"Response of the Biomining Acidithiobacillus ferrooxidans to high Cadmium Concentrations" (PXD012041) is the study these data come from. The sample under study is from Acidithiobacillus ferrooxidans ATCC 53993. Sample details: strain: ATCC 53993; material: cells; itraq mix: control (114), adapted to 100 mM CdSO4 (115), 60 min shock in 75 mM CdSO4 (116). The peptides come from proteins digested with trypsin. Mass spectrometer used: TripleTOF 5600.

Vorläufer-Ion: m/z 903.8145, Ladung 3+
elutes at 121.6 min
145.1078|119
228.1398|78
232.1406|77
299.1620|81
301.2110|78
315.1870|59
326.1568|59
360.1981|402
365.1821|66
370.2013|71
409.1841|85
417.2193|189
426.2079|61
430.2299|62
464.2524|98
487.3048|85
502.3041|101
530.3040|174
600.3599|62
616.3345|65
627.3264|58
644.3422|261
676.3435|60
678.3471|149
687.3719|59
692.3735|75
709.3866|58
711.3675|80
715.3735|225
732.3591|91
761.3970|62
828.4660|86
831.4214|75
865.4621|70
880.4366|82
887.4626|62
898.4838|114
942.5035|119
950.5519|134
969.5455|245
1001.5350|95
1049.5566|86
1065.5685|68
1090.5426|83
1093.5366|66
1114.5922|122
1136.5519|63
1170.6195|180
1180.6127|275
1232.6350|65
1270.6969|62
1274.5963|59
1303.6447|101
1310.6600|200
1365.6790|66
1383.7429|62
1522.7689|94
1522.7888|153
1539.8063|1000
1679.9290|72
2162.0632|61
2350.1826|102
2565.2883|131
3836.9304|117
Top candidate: [+144.1021]-SQGINAINLDPGDRLVAVGLSDGQR [99%]
Mods: an iTRAQ 4-plex tag on the N-terminus | Calculated mass: 2708.4327 Da | Error: -4.1 ppm | Explained intensity: 47% | Bonds covered: 13 of 24 | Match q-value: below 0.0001 | Taxon: Acidithiobacillus ferrooxidans | Neutral mass: 2708.422 Da
Assignments: y_7+ (732.3591), y_8+ (831.4214), y_10+ (1001.5350), y_12+ (1270.6969), y_15+ (1539.8063), b_1+ (232.1406), b_2+ (360.1981), b_3+ (417.2193), b_4+ (530.3040), b_5+ (644.3422), b_6+ (715.3735), b_7+ (828.4660), b_8+ (942.5035), b_10+ (1170.6195), y_15-NH3+ (1522.7888), y_15-H2O++ (761.3970), b_5-NH3+ (627.3264), a_4+ (502.3041), internal-PGDR (426.2079), intact tag (145.1078)